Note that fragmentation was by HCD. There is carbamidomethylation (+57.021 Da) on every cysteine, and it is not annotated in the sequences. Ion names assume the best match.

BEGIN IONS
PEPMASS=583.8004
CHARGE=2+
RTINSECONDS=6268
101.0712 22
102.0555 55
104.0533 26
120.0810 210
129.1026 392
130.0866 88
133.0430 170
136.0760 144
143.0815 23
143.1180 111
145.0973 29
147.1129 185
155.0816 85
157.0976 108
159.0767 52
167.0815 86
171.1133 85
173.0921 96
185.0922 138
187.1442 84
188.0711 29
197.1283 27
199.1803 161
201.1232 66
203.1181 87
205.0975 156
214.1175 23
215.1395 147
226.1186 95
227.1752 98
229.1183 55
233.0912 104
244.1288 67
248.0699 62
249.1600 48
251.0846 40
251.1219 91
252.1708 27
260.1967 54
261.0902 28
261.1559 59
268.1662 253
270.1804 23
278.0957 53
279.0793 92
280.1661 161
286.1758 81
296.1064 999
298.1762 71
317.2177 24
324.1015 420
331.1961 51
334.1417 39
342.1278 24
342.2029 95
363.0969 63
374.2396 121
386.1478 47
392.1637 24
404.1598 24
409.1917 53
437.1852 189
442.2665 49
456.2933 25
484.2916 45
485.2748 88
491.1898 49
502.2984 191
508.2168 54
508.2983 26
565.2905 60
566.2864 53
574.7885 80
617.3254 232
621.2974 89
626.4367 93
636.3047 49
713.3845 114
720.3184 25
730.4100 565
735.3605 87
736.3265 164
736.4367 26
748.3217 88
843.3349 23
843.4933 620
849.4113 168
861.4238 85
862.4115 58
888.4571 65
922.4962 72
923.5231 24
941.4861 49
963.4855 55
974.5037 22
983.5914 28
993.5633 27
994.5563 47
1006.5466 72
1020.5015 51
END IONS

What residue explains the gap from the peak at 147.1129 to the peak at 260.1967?
Spacing 113.0838 -> leucine or isoleucine (L/I), residue mass 113.0841.

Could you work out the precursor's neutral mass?
Computed: 1165.586 Da. Method: (m/z − 1.00728) × 2.

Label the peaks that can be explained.
147.1129 -> y1 | 260.1967 -> y2 | 317.2177 -> y3 | 374.2396 -> y4 | 502.2984 -> y5 | 617.3254 -> y6 | 730.4100 -> y7 | 843.4933 -> y8 | 324.1015 -> b2 | 437.1852 -> b3 | 129.1026 -> y1-H2O | 130.0866 -> y1-NH3 | 485.2748 -> y5-NH3 | 713.3845 -> y7-NH3 | 133.0430 -> a1 | 296.1064 -> a2 | 409.1917 -> a3 | 574.7885 -> parent-H2O++ | 143.1180 -> internal GL-CO | 171.1133 -> internal GL | 199.1803 -> internal IL-CO | 201.1232 -> internal LD-CO | 227.1752 -> internal IL | 229.1183 -> internal LD | 342.2029 -> internal ILD | 101.0712 -> immonium Q | 136.0760 -> immonium Y

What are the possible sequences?
  CYILDQGGLK - near certain, 99%

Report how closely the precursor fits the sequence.
The m/z calculates to 583.7973, so the error is +5.2 ppm.

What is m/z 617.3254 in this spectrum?
The peak at m/z 617.3254 comes from y6, that is, the last 6 residues (DQGGLK), charge 1+.